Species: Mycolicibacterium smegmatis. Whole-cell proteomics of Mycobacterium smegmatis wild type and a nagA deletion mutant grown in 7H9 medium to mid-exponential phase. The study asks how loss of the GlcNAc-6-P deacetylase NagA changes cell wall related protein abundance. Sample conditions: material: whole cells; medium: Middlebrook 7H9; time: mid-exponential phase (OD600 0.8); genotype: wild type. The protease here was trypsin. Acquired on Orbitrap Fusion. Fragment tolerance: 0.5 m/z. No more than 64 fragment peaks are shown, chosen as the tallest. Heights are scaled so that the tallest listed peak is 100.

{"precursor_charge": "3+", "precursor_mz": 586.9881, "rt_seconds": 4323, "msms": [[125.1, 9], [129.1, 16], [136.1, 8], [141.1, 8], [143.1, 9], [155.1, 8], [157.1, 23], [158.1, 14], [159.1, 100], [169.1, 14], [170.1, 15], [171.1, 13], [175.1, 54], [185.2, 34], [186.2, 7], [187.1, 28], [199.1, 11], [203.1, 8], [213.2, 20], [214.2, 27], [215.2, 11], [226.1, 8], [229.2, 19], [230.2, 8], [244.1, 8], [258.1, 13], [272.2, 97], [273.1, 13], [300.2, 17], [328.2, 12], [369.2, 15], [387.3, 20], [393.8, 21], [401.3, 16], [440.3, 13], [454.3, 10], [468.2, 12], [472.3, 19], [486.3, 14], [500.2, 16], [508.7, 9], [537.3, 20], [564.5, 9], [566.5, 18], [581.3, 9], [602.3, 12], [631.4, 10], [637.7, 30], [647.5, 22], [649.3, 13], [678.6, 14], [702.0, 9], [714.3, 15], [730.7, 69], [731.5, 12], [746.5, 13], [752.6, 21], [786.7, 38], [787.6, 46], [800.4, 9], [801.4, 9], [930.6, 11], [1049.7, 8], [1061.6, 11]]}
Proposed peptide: SVLGEAAAIVYGRPAER
Confidence: 90%
Mass error: +0.0 ppm; Matched intensity: 45%; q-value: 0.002; Protein: UDP-N-acetylmuramoyl-L-alanyl-D-glutamate--2,6-diaminopimelate ligase (murE, A0R021); Observed mass: 1757.942 Da; Residues the ladder does not order: S1-V2, A6-R13, P14-E16
Matched peaks: imm. Y 136.1, y1-H2O 157.1, a2 159.1, b2-H2O 169.1, y1 175.1, b2 187.1, a3 272.2, b3 300.2, y4-H2O 454.3, y4 472.3, b5 486.3, y10 2+ or b12 2+ 566.5, precursor-H2O 3+ 581.3, y12 2+ 637.7, y13 2+ 702.0, y14 2+ 730.7, y15 2+ 786.7